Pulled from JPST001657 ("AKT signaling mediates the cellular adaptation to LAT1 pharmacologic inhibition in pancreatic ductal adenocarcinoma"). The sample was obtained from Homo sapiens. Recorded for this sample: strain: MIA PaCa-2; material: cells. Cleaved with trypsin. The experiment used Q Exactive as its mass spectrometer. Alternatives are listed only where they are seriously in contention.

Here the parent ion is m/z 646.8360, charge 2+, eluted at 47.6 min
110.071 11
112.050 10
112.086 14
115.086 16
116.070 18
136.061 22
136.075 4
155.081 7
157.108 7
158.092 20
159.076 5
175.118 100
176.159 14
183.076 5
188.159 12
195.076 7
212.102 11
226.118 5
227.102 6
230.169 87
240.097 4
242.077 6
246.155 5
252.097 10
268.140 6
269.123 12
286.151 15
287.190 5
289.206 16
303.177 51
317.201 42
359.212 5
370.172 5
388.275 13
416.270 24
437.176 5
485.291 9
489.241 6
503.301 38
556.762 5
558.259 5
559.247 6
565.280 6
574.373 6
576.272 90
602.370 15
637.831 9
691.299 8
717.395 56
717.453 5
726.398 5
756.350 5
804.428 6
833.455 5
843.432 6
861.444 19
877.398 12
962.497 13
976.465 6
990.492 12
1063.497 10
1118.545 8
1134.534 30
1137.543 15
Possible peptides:
1. [TMT6plex]-SVSVDSGEQR, probability 99%
Elemental formula: C49[13C]4H90N15[15N]O21
Intensity explained: 71%
Measured neutral mass: 1291.657 Da
Fragment assignments: [(175.118, "y1 +R"), (303.177, "y2 +Q"), (489.241, "y4 +GE"), (576.272, "y5 +S"), (691.299, "y6 +D"), (877.398, "y8 +SV"), (976.465, "y9 +V"), (317.201, "b1 +[TMT6plex]-S"), (416.270, "b2 +V"), (503.301, "b3 +S"), (602.370, "b4 +V"), (717.395, "b5 +D"), (804.428, "b6 +S"), (861.444, "b7 +G"), (990.492, "b8 +E"), (1118.545, "b9 +Q"), (157.108, "y1-H2O"), (158.092, "y1-NH3"), (286.151, "y2-NH3"), (558.259, "y5-H2O"), (559.247, "y5-NH3"), (485.291, "b3-H2O"), (843.432, "b7-H2O"), (289.206, "a1"), (388.275, "a2"), (574.373, "a4"), (833.455, "a7"), (962.497, "a8"), (637.831, "precursor-H2O++"), (112.086, "immonium R-NH3"), (230.169, "intact tag")]